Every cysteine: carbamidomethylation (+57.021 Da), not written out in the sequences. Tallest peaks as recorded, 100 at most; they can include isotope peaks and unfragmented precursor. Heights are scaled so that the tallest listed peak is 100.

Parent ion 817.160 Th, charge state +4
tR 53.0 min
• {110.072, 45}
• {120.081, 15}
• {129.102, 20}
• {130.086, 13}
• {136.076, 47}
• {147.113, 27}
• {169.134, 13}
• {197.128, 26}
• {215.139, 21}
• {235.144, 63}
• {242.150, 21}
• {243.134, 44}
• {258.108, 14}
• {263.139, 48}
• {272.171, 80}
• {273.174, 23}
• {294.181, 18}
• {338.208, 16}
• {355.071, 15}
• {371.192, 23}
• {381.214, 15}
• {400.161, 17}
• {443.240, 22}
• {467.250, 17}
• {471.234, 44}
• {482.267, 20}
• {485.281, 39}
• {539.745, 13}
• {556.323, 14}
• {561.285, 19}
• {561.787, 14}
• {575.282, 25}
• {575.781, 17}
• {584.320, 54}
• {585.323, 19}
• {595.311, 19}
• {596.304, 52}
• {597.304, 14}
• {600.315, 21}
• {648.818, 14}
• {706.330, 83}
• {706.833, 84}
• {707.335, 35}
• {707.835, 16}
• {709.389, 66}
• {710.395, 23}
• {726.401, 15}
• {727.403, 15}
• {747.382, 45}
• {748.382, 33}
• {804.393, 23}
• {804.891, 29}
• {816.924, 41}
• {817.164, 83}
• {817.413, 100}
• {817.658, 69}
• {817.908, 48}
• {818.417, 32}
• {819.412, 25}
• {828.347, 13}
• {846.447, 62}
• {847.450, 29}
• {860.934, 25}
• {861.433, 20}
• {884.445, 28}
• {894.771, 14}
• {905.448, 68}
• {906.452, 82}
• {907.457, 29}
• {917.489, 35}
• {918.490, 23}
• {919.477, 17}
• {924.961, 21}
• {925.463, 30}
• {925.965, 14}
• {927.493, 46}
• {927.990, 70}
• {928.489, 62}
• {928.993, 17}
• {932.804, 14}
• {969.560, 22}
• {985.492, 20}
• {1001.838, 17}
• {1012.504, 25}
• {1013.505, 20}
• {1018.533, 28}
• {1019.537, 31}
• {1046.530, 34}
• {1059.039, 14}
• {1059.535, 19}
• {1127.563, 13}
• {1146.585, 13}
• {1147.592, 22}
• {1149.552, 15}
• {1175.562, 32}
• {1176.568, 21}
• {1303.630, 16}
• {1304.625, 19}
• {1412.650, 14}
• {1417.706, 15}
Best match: VYAHIYHQHFDPVIQ[+0.9840]LQEEAHLNTSFK
P(correct): 60%
Could also be: VYAHIYHQHFDPVIQLQ[+0.9840]EEAHLNTSFK (40%)
Identified fragments for the leading candidate:
110.072 → imm(H)
120.081 → imm(F)
129.102 → y1-H2O
130.086 → y1-NH3
136.076 → imm(Y)
147.113 → y1
169.134 → internal-PV-CO
197.128 → internal-PV
215.139 → internal-IQ[+0.9840]-CO
235.144 → a2
242.150 → internal-LQ
243.134 → internal-IQ[+0.9840]
258.108 → internal-QE
263.139 → b2
294.181 → y2
371.192 → internal-Q[+0.9840]LQ
381.214 → y3
400.161 → internal-HFD
443.240 → a4
471.234 → b4
482.267 → y4
556.323 → a5
575.282 → b9(2+)
575.781 → b9(2+) M+1
584.320 → b5
585.323 → b5 M+1
596.304 → y5
597.304 → y5 M+1
648.818 → b10(2+)
706.330 → b11(2+)
706.833 → b11(2+) M+1
707.335 → b11(2+) M+2
707.835 → b11(2+) M+3
709.389 → y6
710.395 → y6 M+1
747.382 → b6
748.382 → b6 M+1
804.393 → b13(2+)
804.891 → b13(2+) M+1
846.447 → y7
847.450 → y7 M+1
860.934 → b14(2+)
861.433 → b14(2+) M+1
884.445 → b7
894.771 → y22(3+)
917.489 → y8
918.490 → y8 M+1
919.477 → y16-NH3(2+)
925.463 → b15(2+)
925.965 → b15(2+) M+1
927.990 → y16(2+)
928.489 → y16(2+) M+1
928.993 → y16(2+) M+2
985.492 → y17(2+)
1001.838 → y25(3+)
1012.504 → b8
1013.505 → b8 M+1
1046.530 → y9
1059.039 → y18(2+)
1059.535 → y18(2+) M+1
1127.563 → y19(2+)
1149.552 → b9
1175.562 → y10
1176.568 → y10 M+1
1303.630 → y11
1304.625 → y11 M+1

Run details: The sample originates from Homo sapiens. Enzyme used for proteolysis: trypsin. Frag. method: HCD.